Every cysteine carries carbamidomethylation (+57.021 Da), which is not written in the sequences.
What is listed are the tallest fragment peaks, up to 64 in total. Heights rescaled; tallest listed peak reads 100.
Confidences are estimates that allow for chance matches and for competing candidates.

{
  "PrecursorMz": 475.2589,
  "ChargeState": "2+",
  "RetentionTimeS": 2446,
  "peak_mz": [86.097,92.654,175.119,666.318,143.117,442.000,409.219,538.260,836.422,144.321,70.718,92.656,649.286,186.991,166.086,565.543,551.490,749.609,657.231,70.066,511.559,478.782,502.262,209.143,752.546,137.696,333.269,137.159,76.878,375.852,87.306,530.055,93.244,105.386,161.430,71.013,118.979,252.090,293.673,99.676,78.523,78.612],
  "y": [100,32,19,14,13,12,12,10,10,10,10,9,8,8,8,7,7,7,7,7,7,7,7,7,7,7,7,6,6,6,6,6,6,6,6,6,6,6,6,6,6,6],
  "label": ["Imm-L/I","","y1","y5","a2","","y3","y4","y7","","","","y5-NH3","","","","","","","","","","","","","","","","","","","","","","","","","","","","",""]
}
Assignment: LGIQEAYR
Confidence in the match: 99%
Lower-ranked matches: n/a
PTMs: none
Precursor mass error: +0.4 ppm
Share of listed intensity explained: 41%
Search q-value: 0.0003
From protein: Desmoplakin b (LOC115591463, A0A671W225)
Residues: 4473-4480
Taxon: Sparus aurata
Neutral mass: 948.503 Da
Order taken from the database: G2-I3, A6-Y7

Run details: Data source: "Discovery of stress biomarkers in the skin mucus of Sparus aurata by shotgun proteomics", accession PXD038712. The sample was taken from Sparus aurata. Sample details: material: skin mucus; treatment: hypoxia. Protease for the digest: trypsin. Which instrument? Q Exactive.